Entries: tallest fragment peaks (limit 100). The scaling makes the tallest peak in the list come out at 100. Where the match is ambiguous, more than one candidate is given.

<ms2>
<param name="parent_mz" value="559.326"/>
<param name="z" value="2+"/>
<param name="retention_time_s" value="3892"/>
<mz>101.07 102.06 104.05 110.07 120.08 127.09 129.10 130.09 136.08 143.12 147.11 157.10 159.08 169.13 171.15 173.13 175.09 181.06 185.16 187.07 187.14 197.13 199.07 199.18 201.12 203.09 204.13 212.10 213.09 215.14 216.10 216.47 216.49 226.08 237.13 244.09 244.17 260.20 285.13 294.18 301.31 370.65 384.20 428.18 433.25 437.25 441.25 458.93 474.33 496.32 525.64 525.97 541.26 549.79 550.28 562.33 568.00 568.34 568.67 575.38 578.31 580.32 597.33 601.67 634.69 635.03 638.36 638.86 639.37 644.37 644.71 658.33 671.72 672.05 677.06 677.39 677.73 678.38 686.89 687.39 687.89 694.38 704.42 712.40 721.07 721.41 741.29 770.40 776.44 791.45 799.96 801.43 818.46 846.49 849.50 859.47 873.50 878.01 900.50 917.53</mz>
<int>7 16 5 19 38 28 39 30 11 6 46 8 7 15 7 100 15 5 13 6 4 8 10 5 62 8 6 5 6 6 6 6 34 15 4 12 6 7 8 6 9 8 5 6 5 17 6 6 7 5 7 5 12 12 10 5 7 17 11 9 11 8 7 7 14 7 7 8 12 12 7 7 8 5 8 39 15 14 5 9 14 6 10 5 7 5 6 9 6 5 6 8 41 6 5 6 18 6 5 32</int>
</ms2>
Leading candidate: SLVNETTLIK - 99%
PTMs: none | Elemental formula: C49H88N12O17 | Share of listed intensity explained: 34% | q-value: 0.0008 | Protein: Ral GTPase-activating protein subunit beta (Ralgapb, Q8BQZ4) | Species: Mus musculus | Observed mass: 1116.637 Da | Order not shown by the fragments: S1-L2, T7-L8
Ions assigned: {"173.13": "a2", "201.12": "b2", "147.11": "y1", "818.46": "y7", "129.10": "y1-18", "917.53": "y8", "130.09": "y1-17", "102.06": "imm. E", "704.42": "y6", "575.38": "y5", "687.39": "y6-17", "801.43": "y7-17", "474.33": "y4", "260.20": "y2", "900.50": "y8-17"}

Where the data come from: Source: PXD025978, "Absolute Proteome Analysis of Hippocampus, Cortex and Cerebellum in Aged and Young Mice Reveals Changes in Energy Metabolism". Derived from Mus musculus. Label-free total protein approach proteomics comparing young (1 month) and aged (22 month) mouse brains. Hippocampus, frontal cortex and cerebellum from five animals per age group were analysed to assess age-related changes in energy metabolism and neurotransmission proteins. Experimental condition: strain: C57BL/10J; extract: SDS lysate, MED FASP LysC and trypsin digest. The peptides come from proteins digested with trypsin. Mass spectrometer Q Exactive HF, fragmentation HCD.